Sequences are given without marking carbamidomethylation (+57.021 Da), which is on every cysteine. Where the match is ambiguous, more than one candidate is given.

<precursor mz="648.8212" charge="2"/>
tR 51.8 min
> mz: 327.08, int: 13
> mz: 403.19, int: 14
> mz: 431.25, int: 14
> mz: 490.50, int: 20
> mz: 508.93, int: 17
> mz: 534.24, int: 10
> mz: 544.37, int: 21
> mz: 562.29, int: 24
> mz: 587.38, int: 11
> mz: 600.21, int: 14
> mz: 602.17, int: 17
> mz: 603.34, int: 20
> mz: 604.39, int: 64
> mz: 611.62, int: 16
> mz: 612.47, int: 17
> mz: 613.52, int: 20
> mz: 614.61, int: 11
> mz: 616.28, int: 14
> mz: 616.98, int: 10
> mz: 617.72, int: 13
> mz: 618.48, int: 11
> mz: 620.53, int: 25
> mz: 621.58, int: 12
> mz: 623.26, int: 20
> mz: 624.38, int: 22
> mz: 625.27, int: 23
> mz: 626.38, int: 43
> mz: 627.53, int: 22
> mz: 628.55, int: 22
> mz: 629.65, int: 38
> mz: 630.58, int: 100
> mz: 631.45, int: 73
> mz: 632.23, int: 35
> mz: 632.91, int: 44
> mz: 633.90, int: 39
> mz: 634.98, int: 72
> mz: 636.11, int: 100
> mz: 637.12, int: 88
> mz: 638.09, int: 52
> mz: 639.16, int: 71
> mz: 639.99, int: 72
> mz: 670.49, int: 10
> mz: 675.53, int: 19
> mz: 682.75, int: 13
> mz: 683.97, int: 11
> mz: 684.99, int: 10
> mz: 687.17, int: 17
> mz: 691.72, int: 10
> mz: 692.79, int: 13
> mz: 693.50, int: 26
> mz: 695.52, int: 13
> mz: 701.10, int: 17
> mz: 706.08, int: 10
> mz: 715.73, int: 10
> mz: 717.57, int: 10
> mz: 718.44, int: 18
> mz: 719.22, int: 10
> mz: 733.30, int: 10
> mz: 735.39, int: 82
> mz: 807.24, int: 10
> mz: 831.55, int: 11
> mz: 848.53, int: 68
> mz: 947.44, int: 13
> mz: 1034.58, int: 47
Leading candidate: VYSVIMNSNNR, very strong, 99%
Modified residues: none | Molecular formula: C54H89N17O18S | Precursor mass error: -1.1 ppm | Cleavages seen: 6 of 10 | Protein match: Nucleoporin NUP157 (NUP157, P40064) | Location: 1043-1053 | Organism: Saccharomyces cerevisiae | Stretches of unproven order: V1-Y2, N7-S8, N9-R11
Ion assignments: 403.19 (y3), 431.25 (b4-H2O), 544.37 (b5-H2O), 587.38 (y5-NH3), 604.39 (y5), 639.99 (precursor-H2O++), 675.53 (b6-H2O), 693.50 (b6), 735.39 (y6), 848.53 (y7), 947.44 (y8), 1034.58 (y9)

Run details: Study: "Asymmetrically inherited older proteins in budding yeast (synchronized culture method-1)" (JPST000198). Material from Saccharomyces cerevisiae was analysed. Recorded for this sample: material: mother cells; treatment: alpha-factor synchronization; time: one cell cycle after G1 release; fraction: fraction 22. Enzyme used for proteolysis: trypsin. Instrument | LTQ Orbitrap. Expect fragment mass errors of up to 0.5 m/z.